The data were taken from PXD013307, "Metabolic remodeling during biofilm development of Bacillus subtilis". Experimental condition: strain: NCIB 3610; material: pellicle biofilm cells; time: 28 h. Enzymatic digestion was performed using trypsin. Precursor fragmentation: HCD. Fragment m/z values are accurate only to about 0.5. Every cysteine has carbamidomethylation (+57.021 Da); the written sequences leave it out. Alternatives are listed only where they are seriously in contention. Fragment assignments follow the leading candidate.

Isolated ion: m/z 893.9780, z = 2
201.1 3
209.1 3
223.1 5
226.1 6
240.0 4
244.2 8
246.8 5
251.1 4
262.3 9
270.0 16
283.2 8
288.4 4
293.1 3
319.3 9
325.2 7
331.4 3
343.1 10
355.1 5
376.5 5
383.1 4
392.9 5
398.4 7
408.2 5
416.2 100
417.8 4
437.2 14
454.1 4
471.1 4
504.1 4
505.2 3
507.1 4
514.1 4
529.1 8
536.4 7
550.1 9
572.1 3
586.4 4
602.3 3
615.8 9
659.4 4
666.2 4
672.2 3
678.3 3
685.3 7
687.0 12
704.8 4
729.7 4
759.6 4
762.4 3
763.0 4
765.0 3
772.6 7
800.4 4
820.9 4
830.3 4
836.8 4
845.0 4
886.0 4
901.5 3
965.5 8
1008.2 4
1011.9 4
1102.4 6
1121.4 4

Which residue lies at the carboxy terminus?
K, lysine.

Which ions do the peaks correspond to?
b2-H2O at 226.1, b2 at 244.2, y2 at 262.3, y3 at 319.3, b3-H2O at 325.2, b3 at 343.1, y4 at 416.2, b4-NH3 at 454.1, b4 at 471.1, y6 at 666.2, b6 at 685.3, y7-NH3 at 762.4, y9 at 965.5, y10 at 1102.4

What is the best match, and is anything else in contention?
DKVQTLHGEIHIPGDK
Chance of being right: 99%

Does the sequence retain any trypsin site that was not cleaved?
1 (after K2).

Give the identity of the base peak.
The identity of the m/z 416.2 peak is y4: the last 4 residues (PGDK), charge 1+.

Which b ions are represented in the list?
b2, b3, b4 and b6.